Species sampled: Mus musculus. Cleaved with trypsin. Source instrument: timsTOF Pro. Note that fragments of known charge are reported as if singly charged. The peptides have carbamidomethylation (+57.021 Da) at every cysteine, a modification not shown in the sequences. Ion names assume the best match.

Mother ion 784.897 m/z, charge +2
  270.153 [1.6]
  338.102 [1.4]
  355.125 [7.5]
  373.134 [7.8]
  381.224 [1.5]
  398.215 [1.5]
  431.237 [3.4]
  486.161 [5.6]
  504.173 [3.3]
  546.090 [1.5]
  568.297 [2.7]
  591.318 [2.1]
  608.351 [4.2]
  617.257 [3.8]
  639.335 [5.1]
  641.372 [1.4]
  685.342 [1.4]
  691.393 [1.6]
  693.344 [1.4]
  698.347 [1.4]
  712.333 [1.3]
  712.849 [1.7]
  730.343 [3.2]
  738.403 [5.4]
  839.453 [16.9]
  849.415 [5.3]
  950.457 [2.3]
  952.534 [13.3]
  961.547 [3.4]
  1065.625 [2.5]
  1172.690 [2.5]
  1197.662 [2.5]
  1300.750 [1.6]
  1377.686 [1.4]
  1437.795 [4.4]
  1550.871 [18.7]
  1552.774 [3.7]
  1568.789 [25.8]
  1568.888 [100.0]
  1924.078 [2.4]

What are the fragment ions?
431.237 y3, 568.297 y4, 639.335 y5, 738.403 y6, 839.453 y7, 952.534 y8, 1065.625 y9, 373.134 b3, 504.173 b4, 617.257 b5, 730.343 b6, 355.125 b3-H2O, 486.161 b4-H2O, 712.333 b6-H2O, 1568.789 precursor

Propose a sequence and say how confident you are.
ENEMLITVAHFHK [0.99]

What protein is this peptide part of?
Ubiquitin carboxyl-terminal hydrolase 7 (Usp7, Q6A4J8), residues 986 to 998.

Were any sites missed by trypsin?
Zero missed sites.